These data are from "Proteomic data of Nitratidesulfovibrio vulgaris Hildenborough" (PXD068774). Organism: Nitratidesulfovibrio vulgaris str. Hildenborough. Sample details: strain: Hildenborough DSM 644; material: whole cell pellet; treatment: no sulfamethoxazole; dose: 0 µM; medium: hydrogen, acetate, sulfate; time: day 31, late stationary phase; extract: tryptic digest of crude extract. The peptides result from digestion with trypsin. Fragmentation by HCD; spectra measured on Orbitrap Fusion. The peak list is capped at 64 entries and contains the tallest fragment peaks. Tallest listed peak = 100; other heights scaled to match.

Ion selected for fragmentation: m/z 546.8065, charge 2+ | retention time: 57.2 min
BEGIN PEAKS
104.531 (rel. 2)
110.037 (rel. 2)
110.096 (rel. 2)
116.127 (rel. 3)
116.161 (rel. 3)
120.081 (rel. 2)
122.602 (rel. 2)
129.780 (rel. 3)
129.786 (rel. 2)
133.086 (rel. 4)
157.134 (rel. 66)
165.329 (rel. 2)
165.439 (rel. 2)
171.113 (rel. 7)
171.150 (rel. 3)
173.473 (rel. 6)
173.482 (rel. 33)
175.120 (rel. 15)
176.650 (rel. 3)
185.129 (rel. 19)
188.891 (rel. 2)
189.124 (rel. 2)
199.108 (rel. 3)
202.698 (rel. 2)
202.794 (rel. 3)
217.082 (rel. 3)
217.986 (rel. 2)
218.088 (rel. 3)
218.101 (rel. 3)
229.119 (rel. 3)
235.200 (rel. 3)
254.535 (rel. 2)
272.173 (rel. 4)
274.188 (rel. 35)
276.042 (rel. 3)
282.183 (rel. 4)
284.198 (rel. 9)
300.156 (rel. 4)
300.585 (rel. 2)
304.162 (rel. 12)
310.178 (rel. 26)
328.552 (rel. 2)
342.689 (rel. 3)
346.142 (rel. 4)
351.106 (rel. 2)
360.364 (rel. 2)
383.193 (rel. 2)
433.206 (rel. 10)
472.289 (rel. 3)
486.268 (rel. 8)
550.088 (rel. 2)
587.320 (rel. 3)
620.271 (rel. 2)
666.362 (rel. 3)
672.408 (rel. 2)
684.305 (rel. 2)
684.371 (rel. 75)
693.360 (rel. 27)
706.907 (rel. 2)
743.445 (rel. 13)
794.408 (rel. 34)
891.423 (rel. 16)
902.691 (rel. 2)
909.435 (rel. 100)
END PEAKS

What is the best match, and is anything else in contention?
- (-17.03)-QVVVPTPDVR | confident, 99%

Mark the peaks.
- y(6), 684.371
- y(2), 274.188
- b(3), 310.178
- y(1), 175.120
- y(4), 486.268
- a(3), 282.183
- y(6)++, 342.689
- y(6)-H2O, 666.362
- y(5), 587.320
Probable co-eluting peptide: ALDTFLEER, charge 2, m/z 547.28; its peaks: b(2) 185.129, b(3) 300.156, y(2) 304.162, y(3) 433.206, y(5) 693.360, y(6) 794.408, y(7) 909.435